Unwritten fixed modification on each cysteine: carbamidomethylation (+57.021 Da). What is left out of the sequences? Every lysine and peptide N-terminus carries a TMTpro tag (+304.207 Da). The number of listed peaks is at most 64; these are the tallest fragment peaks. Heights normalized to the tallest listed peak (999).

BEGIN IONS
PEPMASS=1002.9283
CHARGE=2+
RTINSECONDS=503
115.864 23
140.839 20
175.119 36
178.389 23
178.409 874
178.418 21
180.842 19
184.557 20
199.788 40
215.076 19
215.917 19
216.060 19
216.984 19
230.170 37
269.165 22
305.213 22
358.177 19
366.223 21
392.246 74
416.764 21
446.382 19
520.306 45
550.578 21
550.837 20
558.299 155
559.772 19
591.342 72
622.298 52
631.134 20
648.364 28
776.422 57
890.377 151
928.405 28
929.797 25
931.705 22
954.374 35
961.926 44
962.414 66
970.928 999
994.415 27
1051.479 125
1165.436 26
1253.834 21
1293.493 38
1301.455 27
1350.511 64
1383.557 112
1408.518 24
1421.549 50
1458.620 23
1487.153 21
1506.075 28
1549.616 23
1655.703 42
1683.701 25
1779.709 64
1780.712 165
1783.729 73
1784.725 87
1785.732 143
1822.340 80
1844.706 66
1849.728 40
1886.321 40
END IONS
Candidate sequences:
- SQAGGACDCGDSNVM(ox)R, 90%
Elemental formula: C69[13C]7H126N24[15N]2O31S3
Theoretical neutral mass: 2003.8420 Da
Precursor mass error: +0.0 ppm
Matched intensity: 48%
Bond coverage: 9 of 15
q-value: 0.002
Taxon: Homo sapiens
Measured neutral mass: 2003.842 Da
Order not shown by the fragments: G5-A6, C7-D8, C9-D11, S12-V14
Labelled peaks:
prec-CH4SO++: 970.928
y5-CH4SO: 558.299
y8-CH4SO: 890.377
b8: 1051.479
b11: 1383.557
b1: 392.246
b3: 591.342
y13-CH4SO: 1350.511
b6: 776.422
y5: 622.298
y14-CH4SO: 1421.549
b2: 520.306
a14: 1655.703
y12-CH4SO: 1293.493
y1: 175.119
y8: 954.374
b4: 648.364
prec-NH3++: 994.415
y10-CH4SO: 1165.436
b14: 1683.701
y15-CH4SO: 1549.616
tag ion: 305.213

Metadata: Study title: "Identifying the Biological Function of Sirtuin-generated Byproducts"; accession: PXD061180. The sample material stems from Homo sapiens. Conditions of this sample: strain: HCT116; material: cell lysate; extract: soluble fraction after 48-58 °C heat gradient; multiplexed treatments: water control, O-acetyl-ADP-ribose, ADP-ribose, nicotinamide, NAD, AMP (1 mM each). Digestion enzyme: trypsin. Tandem mass spectra were obtained on Orbitrap Fusion Lumos by means of HCD fragmentation.